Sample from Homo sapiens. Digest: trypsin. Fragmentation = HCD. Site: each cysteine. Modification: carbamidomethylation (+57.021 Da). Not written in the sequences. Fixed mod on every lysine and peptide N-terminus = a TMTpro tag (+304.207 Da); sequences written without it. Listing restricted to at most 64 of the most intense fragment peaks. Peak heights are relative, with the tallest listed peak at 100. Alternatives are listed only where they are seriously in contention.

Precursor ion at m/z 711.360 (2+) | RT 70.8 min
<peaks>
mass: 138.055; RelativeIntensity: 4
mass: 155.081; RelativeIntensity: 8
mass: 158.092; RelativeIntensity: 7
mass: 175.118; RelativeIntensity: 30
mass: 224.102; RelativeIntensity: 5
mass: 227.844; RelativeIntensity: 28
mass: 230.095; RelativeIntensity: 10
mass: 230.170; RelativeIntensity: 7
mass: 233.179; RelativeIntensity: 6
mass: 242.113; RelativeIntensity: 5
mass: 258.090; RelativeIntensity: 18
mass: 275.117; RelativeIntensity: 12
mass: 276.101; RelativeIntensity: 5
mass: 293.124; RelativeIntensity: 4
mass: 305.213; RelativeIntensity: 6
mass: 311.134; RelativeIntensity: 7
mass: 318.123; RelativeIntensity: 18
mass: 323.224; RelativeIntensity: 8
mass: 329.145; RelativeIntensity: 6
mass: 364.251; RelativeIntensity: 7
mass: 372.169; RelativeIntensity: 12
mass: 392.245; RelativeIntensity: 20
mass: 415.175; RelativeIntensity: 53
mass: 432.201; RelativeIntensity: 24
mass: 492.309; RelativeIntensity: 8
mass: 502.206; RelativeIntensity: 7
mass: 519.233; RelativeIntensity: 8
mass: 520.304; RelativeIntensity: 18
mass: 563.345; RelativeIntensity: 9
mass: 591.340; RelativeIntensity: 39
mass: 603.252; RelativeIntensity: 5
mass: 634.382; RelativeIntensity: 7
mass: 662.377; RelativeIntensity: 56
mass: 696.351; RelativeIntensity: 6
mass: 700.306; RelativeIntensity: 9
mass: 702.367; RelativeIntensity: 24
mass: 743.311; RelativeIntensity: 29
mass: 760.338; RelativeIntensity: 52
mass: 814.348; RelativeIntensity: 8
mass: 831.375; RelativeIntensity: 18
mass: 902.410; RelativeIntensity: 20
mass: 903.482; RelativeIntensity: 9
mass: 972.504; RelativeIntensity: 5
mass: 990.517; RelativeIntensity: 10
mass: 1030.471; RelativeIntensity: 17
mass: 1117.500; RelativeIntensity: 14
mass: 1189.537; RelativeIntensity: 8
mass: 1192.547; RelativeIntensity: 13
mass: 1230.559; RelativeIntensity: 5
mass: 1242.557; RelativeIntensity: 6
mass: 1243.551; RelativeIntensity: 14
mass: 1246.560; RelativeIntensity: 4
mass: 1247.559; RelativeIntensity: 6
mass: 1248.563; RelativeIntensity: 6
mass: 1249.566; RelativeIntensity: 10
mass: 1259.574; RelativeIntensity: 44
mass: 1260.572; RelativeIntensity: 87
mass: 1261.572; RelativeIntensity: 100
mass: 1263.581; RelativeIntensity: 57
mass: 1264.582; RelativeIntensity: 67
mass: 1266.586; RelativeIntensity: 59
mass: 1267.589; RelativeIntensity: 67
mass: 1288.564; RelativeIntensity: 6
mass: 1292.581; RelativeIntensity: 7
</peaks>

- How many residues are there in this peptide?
  Peptide length = 11 residues.

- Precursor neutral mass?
  With 1.00728 as the proton mass, (m/z − 1.00728) × 2 = 1420.705 Da.

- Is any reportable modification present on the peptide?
  No reportable modification.

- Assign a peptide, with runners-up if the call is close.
  SQAAPGSSPCR (prob. 99%)

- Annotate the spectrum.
  175.118 y1 +R, 432.201 y3 +PC, 519.233 y4 +S, 760.338 y7 +PGS, 831.375 y8 +A, 902.410 y9 +A, 1030.471 y10 +Q, 392.245 b1 +S, 520.304 b2 +Q, 591.340 b3 +A, 662.377 b4 +A, 903.482 b7 +PGS, 990.517 b8 +S, 158.092 y1-NH3, 318.123 y2-NH3, 415.175 y3-NH3, 502.206 y4-NH3, 743.311 y7-NH3, 814.348 y8-NH3, 972.504 b8-H2O, 364.251 a1, 492.309 a2, 563.345 a3, 634.382 a4, 224.102 internal PGS-H2O, 242.113 internal PGS, 329.145 internal PGSS, 305.213 whole tag

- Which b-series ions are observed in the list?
  b1, b2, b3, b4, b7 and b8.

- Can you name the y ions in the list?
  y1, y3, y4, y7, y8, y9 and y10.

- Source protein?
  Actin filament-associated protein 1 (AFAP1, Q8N556), residues 704 to 714.